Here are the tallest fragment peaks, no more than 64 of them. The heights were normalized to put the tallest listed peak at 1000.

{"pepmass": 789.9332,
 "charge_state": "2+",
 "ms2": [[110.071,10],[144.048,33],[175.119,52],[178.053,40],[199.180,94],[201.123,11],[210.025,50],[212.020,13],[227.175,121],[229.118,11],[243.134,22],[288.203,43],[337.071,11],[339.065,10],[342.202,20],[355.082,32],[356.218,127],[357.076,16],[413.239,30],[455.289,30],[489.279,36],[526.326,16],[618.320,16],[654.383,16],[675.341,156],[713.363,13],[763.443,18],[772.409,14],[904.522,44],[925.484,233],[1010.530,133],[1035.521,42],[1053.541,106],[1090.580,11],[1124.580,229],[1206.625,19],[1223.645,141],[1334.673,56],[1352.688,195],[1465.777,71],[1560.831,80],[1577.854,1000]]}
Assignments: 175.119 [y1], 288.203 [y2], 1124.580 [y9], 1352.688 [y11], 1465.777 [y12], 227.175 [b2], 342.202 [b3], 455.289 [b4], 1334.673 [y11-18], 199.180 [a2]
Potential peptides:
#1 ILDLINLM(+15.99)AYDLR, very high, 98%
Formula: C71H119N17O21S
Monoisotopic mass: 1577.8487 Da
Precursor error: +2.0 ppm
Matched intensity: 27%
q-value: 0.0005
Precursor neutral mass: 1577.852 Da

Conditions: Species: Nematostella vectensis. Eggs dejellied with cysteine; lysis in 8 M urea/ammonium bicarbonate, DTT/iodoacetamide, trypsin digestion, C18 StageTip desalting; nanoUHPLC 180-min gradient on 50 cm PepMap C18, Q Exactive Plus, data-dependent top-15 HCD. The peptides result from digestion with trypsin. Fragment m/z values are singly charged equivalents where a charge could be assigned, and as recorded otherwise.